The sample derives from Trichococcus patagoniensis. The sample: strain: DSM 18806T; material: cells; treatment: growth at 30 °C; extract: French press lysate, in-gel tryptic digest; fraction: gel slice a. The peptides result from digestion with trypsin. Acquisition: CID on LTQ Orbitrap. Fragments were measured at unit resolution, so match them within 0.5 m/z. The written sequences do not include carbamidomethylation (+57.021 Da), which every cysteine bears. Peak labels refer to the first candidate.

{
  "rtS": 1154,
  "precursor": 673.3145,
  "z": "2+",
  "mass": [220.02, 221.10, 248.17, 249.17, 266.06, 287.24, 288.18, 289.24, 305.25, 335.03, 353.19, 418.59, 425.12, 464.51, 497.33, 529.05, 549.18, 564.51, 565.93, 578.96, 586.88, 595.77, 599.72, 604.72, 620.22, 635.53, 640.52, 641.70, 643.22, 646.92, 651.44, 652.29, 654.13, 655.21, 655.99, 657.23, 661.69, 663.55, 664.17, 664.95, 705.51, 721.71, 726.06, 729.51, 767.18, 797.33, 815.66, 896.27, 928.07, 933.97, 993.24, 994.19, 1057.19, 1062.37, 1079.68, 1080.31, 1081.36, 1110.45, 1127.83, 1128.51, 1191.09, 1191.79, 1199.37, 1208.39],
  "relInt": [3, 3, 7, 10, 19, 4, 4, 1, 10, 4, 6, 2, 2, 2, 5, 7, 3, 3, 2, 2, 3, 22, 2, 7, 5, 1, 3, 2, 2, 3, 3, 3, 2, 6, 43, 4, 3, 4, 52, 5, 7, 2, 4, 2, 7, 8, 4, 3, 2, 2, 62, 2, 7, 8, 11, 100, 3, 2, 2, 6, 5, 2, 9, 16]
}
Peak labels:
- y5, 549.18
- y6, 620.22
- y7, 767.18
- y8, 896.27
- y9, 993.24
- y9²⁺, 497.33
- y10, 1080.31
- y11, 1208.39
- y11²⁺, 604.72
- b2, 266.06
- b3, 353.19
- b6, 726.06
- b7, 797.33
- b9, 1057.19
- b10, 1128.51
- b11, 1199.37
- y10-H2O, 1062.37
- y11-H2O²⁺, 595.77
- b2-H2O, 248.17
- b2-NH3, 249.17
- b3-H2O, 335.03
- precursor-H2O²⁺, 664.17
- y9+i, 994.19
- y10+i, 1081.36
Candidate: HQSPEFAMEAAK
Estimated probability: 99%
Modified residues: none
Mass error: +0.9 ppm
Share of listed intensity explained: 68%
Source protein: Phosphoglucomutase (C8U37_106131, A0A2T5IMG8)
Position in protein: 96-107
Stretches of unproven order: M8-E9